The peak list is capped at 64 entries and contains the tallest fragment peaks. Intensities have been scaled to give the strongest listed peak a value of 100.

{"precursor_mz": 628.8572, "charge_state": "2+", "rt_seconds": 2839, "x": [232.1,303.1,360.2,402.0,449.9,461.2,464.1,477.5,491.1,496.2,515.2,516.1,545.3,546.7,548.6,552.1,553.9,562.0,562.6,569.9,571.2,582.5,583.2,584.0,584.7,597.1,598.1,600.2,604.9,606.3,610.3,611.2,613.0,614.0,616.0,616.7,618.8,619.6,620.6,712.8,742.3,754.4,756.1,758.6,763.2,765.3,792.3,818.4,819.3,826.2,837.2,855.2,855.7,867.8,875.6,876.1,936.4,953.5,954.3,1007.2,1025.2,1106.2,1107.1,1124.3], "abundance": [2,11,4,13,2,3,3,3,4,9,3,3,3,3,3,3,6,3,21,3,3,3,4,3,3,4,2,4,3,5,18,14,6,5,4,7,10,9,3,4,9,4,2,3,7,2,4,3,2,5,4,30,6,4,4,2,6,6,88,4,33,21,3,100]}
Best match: TLGIDELIVAVN [likely]
Annotated peaks: 303.1: y3 +AVN, 402.0: y4 +V, 515.2: y5 +I, 742.3: b7, 855.2: b8 +I, 954.3: b9 +V, 1025.2: b10 +A, 1124.3: b11 +V, 837.2: b8-H2O, 936.4: b9-H2O, 1106.2: b11-H2O, 1107.1: b11-H2O isotope

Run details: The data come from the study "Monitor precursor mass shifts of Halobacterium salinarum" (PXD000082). The study's record names Halobacterium salinarum and Homo sapiens. Recorded for this sample: strain: NRC-1; material: gas vesicle-depleted cell lysate; medium: complex Halobacterium medium with trace metals (CM+). Proteolytic enzyme: trypsin. Peptides were fragmented with CID and the spectra were recorded on LTQ Orbitrap. Fragments were measured at unit resolution, so match them within 0.5 m/z.